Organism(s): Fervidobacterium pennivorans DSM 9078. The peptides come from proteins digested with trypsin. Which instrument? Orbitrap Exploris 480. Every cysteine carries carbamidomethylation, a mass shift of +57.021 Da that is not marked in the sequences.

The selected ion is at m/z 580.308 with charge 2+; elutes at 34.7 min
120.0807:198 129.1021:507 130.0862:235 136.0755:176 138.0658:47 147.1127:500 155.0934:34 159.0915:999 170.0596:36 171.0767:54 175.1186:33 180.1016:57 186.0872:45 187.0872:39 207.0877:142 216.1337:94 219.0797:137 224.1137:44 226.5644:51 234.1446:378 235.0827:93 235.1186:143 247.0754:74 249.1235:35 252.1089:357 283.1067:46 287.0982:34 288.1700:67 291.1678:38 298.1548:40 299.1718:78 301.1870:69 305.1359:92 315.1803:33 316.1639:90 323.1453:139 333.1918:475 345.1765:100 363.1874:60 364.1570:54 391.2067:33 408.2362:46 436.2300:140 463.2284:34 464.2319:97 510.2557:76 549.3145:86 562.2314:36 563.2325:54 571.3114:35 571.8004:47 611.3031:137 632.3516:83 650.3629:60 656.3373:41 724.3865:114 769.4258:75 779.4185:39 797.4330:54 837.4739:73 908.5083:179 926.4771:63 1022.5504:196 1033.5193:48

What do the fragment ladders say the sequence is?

Neutral mass 1158.601 Da (precursor m/z 580.308, 2+).

Starting from water plus a proton (19.018), the y series reads from the C-terminus:
y1 147.1127: +128.0949 = K
y2 234.1446: +87.0319 = S
y3 363.1874: +129.0428 = E
y4 510.2557: +147.0683 = F
y5 611.3031: +101.0474 = T
y6 724.3865: +113.0834 = L/I
y7 837.4739: +113.0874 = L/I
y8 908.5083: +71.0344 = A
y9 1022.5504: +114.0421 = N
MH+ exceeds the last y ion by 137.06, corresponding to H

b series, read from the N-terminus, starting from a proton (1.007):
b2 252.1089: +251.1016 = tentatively H + N, order unknown
b3 323.1453: +71.0364 = A
b4 436.2300: +113.0847 = L/I
b5 549.3145: +113.0845 = L/I
b6 650.3629: +101.0484 = T
b7 797.4330: +147.0701 = F
b8 926.4771: +129.0441 = E
What remains between the final b ion and the whole peptide (MH+, less water)? 215.12 = tentatively K + S, order unknown

The matched sequence, HNAIITFESK, has a theoretical mass of 1158.603 Da. These steps cannot tell L from I.

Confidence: 0.99
Peak annotations: F immonium = 120.0807, y1-H2O = 129.1021, y1-NH3 = 130.0862, y1 = 147.1127, int. NA = 186.0872, y2-H2O = 216.1337, a2 = 224.1137, y2 = 234.1446, b2-NH3 = 235.0827, int. TF = 249.1235, b2 = 252.1089, int. NAI = 299.1718, b3-H2O = 305.1359, b3 = 323.1453, y3-H2O = 345.1765, y3 = 363.1874, a4 = 408.2362, b4 = 436.2300, y4 = 510.2557, b5 = 549.3145, prec-NH3++ = 571.8004, y5 = 611.3031, b6-H2O = 632.3516, b6 = 650.3629, y6 = 724.3865, b7-H2O = 779.4185, b7 = 797.4330, y7 = 837.4739, y8 = 908.5083, b8 = 926.4771, y9 = 1022.5504